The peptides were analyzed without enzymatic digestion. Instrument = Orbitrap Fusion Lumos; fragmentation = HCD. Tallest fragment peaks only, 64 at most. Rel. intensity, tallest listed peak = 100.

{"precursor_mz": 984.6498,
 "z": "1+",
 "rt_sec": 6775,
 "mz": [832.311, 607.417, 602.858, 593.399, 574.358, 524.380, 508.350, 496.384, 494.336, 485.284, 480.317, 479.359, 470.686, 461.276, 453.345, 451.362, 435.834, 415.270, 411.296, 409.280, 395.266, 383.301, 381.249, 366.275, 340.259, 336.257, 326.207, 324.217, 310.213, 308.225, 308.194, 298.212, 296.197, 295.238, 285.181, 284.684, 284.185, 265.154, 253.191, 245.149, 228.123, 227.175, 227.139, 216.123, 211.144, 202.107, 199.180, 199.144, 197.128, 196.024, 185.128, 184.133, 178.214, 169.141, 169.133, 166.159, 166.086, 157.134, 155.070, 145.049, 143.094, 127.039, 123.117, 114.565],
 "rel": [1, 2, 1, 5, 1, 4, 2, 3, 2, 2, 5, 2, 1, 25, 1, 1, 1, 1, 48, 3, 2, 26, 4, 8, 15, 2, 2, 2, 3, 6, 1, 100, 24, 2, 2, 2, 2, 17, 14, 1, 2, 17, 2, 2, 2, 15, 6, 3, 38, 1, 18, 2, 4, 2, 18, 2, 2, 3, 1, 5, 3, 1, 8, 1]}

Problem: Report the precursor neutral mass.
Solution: It is 983.643 Da, since (m/z − 1.00728) × 1 gives that value.

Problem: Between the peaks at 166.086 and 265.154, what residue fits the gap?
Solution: That is a gap of 99.068, so it matches valine (V) (residue mass 99.068).

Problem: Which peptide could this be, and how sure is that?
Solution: IAILIPVVF - 0.99

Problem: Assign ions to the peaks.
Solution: a2 = 157.134 | y1 = 166.086 | int. PV-CO = 169.133 | b2 = 185.128 | int. PV = 197.128 | int. VV = 199.144 | int. IL-CO = 199.180 | int. IP = 211.144 | int. IL = 227.175 | y2 = 265.154 | int. PVV = 296.197 | b3 = 298.212 | int. IPV = 310.213 | int. ILI = 340.259 | a4 = 383.301 | int. IPVV = 409.280 | b4 = 411.296 | y4 = 461.276 | a5 = 496.384 | b5 = 524.380 | y5 = 574.358

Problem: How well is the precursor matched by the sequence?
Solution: The calculated m/z equals 984.6492; accordingly, the error equals +0.6 ppm.

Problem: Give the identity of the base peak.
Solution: m/z 298.212, ion b3, the first 3 residues (IAI), charge 1+.

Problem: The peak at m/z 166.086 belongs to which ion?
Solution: At m/z 166.086 the ion is y1, which denotes the last residue (F), charge 1+.

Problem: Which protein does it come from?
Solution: Transmembrane 7 superfamily member 3 (TM7SF3, Q9NS93), residues 415 to 423.